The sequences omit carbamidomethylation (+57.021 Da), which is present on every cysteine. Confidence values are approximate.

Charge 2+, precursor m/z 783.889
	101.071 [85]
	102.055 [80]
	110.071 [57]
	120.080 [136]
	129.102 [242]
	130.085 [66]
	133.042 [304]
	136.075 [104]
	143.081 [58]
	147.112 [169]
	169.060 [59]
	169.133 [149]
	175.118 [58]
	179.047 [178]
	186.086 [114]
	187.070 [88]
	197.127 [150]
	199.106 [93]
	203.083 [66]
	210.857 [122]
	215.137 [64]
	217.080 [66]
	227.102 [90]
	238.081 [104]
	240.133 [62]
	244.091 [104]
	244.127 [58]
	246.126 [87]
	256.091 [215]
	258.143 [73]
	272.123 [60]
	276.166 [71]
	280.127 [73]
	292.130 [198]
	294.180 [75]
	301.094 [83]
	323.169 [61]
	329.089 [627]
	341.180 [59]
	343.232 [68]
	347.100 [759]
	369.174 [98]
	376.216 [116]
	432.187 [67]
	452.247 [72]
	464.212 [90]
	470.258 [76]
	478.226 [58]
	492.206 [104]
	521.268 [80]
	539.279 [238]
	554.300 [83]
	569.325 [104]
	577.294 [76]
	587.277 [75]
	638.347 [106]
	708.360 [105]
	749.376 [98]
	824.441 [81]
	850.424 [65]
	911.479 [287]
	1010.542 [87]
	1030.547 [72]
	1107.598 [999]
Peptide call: EGCIPVSSVVYTQK, very high, 99%
PTMs: only the fixed ones | Theoretical neutral mass: 1565.7759 Da | Intensity explained: 60% | Source protein: Mammalian ependymin-related protein 1-like (LOC116299581, A0A6P8I695) | Residues: 156-169 | Neutral mass: 1565.763 Da | Specificity: one end was not made by the enzyme | Order taken from the database: E1-G2, S8-V9, T12-Q13
Fragment matches:
101.071 → Imm-Q
102.055 → a1+
129.102 → y1-H2O+
130.085 → y1-NH3+
133.042 → Imm-C(cam)
136.075 → Imm-Y
147.112 → y1+
169.060 → b2-H2O+
169.133 → PV-CO internal
187.070 → b2+
197.127 → PV internal
258.143 → y2-NH3+
329.089 → b3-H2O+
347.100 → b3+
376.216 → y3+
470.258 → PVSSV internal
521.268 → y4-H2O+
539.279 → y4+
554.300 → y10++
569.325 → PVSSVV internal
638.347 → y5+
824.441 → y7+
911.479 → y8+
1010.542 → y9+
1107.598 → y10+

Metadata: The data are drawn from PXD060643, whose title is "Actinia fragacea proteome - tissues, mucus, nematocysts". This sample is of Actinia fragacea origin. The sample: extract: SDT buffer protein extract, trypsin digest. Protease for the digest: trypsin. Recorded with HCD fragmentation (instrument: Q Exactive HF).